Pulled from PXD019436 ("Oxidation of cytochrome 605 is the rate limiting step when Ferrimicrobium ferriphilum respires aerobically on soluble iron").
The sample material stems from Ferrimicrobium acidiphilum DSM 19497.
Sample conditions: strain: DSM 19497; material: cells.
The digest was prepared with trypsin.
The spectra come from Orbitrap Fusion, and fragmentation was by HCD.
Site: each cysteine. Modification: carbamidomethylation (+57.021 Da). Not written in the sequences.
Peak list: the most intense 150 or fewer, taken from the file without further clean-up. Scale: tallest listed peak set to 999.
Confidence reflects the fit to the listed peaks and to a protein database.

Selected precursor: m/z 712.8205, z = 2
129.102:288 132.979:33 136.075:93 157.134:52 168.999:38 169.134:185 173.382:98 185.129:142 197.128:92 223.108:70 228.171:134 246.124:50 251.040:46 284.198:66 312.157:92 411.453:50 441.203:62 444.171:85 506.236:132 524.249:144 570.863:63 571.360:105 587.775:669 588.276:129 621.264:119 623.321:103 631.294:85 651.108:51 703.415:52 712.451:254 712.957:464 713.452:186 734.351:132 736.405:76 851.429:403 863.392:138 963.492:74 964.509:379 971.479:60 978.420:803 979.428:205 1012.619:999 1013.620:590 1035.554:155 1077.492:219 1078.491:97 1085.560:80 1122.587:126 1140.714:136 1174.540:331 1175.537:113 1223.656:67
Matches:
* YSPVDEIDW(+15.99)ER: 70%
* another sequence or form: 30%
Observed mass: 1423.626 Da
Peaks accounted for: 506.236: y3 | 621.264: y4 | 734.351: y5 | 863.392: y6 | 978.420: y7 | 1077.492: y8 | 1174.540: y9 | 587.775: y9^2 | 631.294: y10^2 | 223.108: a2 | 312.157: internal-PVD | 441.203: internal-PVDE | 136.075: imm Y | 588.276: y9^2+i | 979.428: y7+i | 1078.491: y8+i | 1175.537: y9+i